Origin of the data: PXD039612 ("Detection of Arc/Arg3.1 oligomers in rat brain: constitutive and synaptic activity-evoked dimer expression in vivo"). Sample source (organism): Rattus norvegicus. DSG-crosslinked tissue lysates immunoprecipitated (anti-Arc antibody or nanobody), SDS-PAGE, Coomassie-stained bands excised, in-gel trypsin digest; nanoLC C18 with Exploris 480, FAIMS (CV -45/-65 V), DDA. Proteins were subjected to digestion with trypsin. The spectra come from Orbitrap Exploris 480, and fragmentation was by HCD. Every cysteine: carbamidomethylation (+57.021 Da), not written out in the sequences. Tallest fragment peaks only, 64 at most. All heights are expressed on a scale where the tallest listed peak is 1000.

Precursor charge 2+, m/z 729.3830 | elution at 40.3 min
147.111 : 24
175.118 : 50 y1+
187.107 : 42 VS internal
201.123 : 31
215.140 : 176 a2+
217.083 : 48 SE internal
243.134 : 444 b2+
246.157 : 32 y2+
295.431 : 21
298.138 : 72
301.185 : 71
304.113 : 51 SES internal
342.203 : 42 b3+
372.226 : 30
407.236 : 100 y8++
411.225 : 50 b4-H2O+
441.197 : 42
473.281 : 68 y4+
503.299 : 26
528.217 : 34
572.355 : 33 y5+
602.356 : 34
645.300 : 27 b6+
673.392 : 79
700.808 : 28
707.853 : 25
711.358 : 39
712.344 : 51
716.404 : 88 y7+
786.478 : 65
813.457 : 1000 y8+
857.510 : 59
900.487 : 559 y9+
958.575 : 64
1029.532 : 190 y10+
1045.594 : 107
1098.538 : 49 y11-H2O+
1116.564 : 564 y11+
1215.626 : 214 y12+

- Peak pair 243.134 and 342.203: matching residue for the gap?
  The distance between the peaks is 99.069, which fits the residue mass of valine (V), 99.068.

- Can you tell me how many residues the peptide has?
  The peptide has 14 residues.

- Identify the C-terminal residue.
  R, that is, arginine.

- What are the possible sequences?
  LEVSESPGSVQVAR
Confidence: firm, 99%
Other candidates: none found

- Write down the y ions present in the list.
  y1, y2, y4, y5, y7, y8, y9, y10, y11 and y12.

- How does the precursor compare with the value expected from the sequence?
  The error is -0.5 ppm relative to the theoretical m/z of 729.3834.

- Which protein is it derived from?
  Immunoglobulin superfamily member 11 (Igsf11, Q5U2P2), residues 23 to 36.